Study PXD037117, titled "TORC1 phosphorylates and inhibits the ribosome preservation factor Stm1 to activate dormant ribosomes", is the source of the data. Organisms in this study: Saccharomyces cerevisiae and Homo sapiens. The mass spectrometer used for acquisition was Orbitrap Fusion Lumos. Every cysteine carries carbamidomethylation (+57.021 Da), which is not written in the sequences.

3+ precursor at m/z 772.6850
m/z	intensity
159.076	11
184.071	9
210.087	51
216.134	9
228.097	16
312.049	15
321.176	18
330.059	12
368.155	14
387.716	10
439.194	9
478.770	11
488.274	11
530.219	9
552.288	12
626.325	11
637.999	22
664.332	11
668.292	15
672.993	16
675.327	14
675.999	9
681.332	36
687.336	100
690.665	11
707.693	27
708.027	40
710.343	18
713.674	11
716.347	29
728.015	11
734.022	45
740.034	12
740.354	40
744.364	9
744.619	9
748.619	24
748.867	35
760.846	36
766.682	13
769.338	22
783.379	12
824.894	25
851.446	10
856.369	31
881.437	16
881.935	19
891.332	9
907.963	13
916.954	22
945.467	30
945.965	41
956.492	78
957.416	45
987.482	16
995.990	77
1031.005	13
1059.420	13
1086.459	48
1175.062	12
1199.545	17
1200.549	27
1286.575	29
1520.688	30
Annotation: {"321.176": "y3+ +SSK", "769.338": "y7+", "856.369": "y8+ +S", "957.416": "y9+ +T", "1086.459": "y10+ +E", "1199.545": "y11+ +L", "1286.575": "y12+ +S", "1520.688": "y14+ +PH", "760.846": "y14++", "881.437": "y16++ +LK", "916.954": "y17++ +A", "945.467": "y18++ +G", "995.990": "y19++ +T", "664.332": "y19+++", "159.076": "b2+ +AS", "216.134": "y2-H2O+", "987.482": "y19-NH3++", "228.097": "b3-H3PO4+", "766.682": "parent-H2O+++", "881.935": "y16++ isotope", "945.965": "y18++ isotope"}
Best candidate: ASS[+79.9663]TGALKPHSLETSTTMDSSK
Match confidence: 0.75
Runners-up: AS[+79.9663]STGALKPHSLETSTTMDSSK - 0.20
The doubt is over which residue is modified.